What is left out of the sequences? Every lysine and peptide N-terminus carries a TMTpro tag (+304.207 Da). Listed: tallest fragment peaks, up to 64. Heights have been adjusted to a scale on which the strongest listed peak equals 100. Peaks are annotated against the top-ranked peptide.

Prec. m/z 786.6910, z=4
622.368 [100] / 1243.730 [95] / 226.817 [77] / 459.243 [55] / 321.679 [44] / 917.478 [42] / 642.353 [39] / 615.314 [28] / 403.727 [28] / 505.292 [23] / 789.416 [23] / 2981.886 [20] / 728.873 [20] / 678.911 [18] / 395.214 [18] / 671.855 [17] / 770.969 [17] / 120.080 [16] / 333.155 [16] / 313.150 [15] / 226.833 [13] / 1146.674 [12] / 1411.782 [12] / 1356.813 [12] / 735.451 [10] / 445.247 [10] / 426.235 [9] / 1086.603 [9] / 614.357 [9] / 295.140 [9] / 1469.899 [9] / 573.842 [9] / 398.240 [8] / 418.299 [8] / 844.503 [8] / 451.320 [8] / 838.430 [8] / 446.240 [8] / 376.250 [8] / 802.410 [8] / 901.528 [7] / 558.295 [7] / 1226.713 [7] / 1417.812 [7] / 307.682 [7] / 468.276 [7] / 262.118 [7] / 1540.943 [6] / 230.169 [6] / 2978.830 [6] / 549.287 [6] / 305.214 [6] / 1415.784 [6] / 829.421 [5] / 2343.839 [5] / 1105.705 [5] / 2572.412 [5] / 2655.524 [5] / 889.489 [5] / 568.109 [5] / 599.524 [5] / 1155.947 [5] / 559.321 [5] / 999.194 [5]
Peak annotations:
1146.674: y7
573.842: y7 2+
1243.730: y8
622.368: y8 2+
1356.813: y9
678.911: y9 2+
1469.899: y10
735.451: y10 2+
1540.943: y11
770.969: y11 2+
844.503: y12 2+
901.528: y13 2+
376.250: b1
505.292: b2
642.353: b3
321.679: b3 2+
789.416: b4
395.214: b4 2+
917.478: b5
459.243: b5 2+
558.295: b7 2+
615.314: b8 2+
671.855: b9 2+
728.873: b10 2+
802.410: b11 2+
1226.713: y8-NH3
549.287: b7-H2O 2+
829.421: b12-NH3 2+
1411.782: b20-H2O 2+
614.357: a3
889.489: a5
262.118: int NF
295.140: int PTN-H2O
313.150: int PTN
333.155: int NFA
426.235: int PTNI
446.240: int INFA
120.080: Imm-F
305.214: tag ion
Possible identities:
#1 AEHFQPTNINFALLPPLAEKER: very strong, 99%
Modified residues: only the fixed ones | Formula: C132[13C]14H229N33[15N]4O39 | Calculated mass: 3142.7424 Da | Mass error: -2.4 ppm | Protein match: Methylenetetrahydrofolate--tRNA-(uracil-5-)-methyltransferase TrmFO (trmFO, Q6MHW5) | Residues: 397-418 | Taxon: Bdellovibrio bacteriovorus | Neutral mass: 3142.735 Da | Residues whose order the peaks leave open: P6-T7, P16-R22

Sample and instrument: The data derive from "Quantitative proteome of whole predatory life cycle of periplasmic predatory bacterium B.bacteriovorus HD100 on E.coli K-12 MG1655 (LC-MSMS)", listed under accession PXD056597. In terms of species, the sample is from Bdellovibrio bacteriovorus HD100. Conditions of this sample: strain: HD100 and K-12 MG1655; material: cell pellet; genotype: wild type; medium: Ca/HEPES buffer. Peptides were generated by digestion with trypsin. Note that the instrument was Orbitrap Fusion Lumos.